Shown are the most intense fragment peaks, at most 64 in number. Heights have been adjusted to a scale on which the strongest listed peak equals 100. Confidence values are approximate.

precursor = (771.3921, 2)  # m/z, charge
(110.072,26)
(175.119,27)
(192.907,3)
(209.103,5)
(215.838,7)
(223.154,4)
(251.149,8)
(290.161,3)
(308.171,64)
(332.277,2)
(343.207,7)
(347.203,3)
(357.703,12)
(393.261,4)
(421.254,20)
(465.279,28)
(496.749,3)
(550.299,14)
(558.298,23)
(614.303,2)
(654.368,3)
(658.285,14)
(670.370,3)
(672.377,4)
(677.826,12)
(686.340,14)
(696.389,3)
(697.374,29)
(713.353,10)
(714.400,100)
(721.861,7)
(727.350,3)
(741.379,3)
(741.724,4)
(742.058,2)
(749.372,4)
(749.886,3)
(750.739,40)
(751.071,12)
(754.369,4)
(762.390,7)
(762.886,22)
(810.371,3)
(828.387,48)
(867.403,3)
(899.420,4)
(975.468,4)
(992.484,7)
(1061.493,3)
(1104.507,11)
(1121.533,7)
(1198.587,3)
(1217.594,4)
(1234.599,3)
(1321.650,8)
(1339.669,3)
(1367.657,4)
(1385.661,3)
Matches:
#1 VAHIEYDPNRTAR 99%
Elemental formula: C66H104N22O21; Monoisotopic mass: 1540.7746 Da; Precursor error: -3.2 ppm; Intensity explained: 72%; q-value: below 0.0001; Protein match: Large ribosomal subunit protein uL2 (rplB, Q0RRR8); Protein positions: 78-90; Protein's organism: Frankia alni
Explained peaks: 714.400 y6+ | 308.171 b3+ | 828.387 b7+ | 697.374 y6-NH3+ | 175.119 y1+ | 110.072 imm H | 762.886 prec-NH3++ | 421.254 b4+ | 550.299 b5+ | 686.340 y11++ | 677.826 y11-NH3++ | 357.703 y6++ | 1104.507 y9-NH3+ | 713.353 b6+ | 251.149 int HI | 1121.533 y9+ | 721.861 y12++ | 762.390 prec-H2O++ | 992.484 y8+ | 209.103 int AH | 975.468 y8-NH3+ | 1217.594 y10-NH3+ | 223.154 int HI-CO | 393.261 a4+ | 1367.657 b12+ | 1339.669 a12+ | 290.161 b3-H2O+ | 347.203 y3+ | 810.371 b7-H2O+ | 1234.599 y10+ | 696.389 y6-H2O+ | 496.749 y8++

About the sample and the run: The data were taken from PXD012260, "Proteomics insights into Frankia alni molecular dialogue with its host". Sample from Frankia alni ACN14a. Experimental condition: strain: ACN14a. Peptides were produced with trypsin as the protease. Spectrometer: Q Exactive.